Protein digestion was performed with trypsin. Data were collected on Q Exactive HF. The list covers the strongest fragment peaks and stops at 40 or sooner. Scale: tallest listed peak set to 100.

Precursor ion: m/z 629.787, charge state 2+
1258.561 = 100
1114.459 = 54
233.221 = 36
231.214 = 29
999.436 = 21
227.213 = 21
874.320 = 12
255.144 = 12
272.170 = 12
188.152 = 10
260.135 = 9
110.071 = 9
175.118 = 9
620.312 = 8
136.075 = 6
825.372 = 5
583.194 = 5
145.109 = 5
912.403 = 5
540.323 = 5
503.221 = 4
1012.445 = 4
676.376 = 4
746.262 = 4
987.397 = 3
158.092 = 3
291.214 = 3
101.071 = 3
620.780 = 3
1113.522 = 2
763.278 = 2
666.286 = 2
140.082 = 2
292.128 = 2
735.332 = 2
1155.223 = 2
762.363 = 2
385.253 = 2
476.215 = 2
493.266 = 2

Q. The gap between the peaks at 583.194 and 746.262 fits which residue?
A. The separation is 163.068, consistent with tyrosine (Y) at residue mass 163.063.

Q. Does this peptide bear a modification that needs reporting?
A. Yes, it is modified: an iTRAQ 4-plex tag on the N-terminus and methylthio (MMTS) blocking on C4.

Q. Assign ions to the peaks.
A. [(175.118, "y1"), (272.170, "y2"), (385.253, "y3"), (676.376, "y5"), (825.372, "y6"), (912.403, "y7"), (999.436, "y8"), (260.135, "b1"), (583.194, "b4"), (746.262, "b5"), (874.320, "b6"), (987.397, "b7"), (158.092, "y1-NH3"), (255.144, "y2-NH3"), (620.780, "p-H2O 2+"), (1258.561, "p"), (101.071, "imm Q"), (136.075, "imm Y"), (145.109, "cleaved tag")]

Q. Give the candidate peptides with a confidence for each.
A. (itraq4)-DSSC(mmts)YQLPR (prob. 99%)

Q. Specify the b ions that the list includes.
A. b1, b4, b5, b6 and b7.

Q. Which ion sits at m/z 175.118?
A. m/z 175.118 represents y1, namely the last residue (R), charge 1+.